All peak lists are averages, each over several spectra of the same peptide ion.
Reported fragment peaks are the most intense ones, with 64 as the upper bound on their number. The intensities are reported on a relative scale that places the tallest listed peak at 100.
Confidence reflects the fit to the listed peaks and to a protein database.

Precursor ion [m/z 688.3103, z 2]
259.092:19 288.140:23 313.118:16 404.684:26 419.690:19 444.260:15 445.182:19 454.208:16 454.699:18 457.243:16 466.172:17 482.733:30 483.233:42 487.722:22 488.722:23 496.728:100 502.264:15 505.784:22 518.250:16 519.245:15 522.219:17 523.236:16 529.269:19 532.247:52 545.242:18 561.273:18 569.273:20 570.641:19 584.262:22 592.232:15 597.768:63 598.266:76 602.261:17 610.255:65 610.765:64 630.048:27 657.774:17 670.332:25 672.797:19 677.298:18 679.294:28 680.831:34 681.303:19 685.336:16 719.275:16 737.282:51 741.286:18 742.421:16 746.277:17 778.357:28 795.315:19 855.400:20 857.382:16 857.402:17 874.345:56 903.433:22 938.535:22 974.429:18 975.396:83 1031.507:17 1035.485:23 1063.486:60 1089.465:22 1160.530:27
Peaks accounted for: 313.118 y2 +MY; 737.282 y6; 874.345 y7 +H; 975.396 y8 +T; 610.255 y10^2 +ML; 502.264 b5; 855.400 b8 +HES; 496.728 b9^2 +H; 1063.486 b10 +A; 532.247 b10^2; 597.768 b11^2 +M; 719.275 y6-H2O; 974.429 b9-H2O; 487.722 b9-H2O^2; 523.236 b10-H2O^2; 1035.485 a10; 679.294 prec-H2O^2; 483.233 internal MLTH; 598.266 b11^2 iso1; 610.765 y10^2 iso1
Best match: GVMLTHESHAMY 0.99
PTMs: none
Chemical formula: C59H90N16O18S2
Bonds covered: 8 of 11
Order taken from the database: G1-V2, M3-L4, E7-S8

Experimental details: Origin (species): Zea mays. Ion dissociation was performed by CID.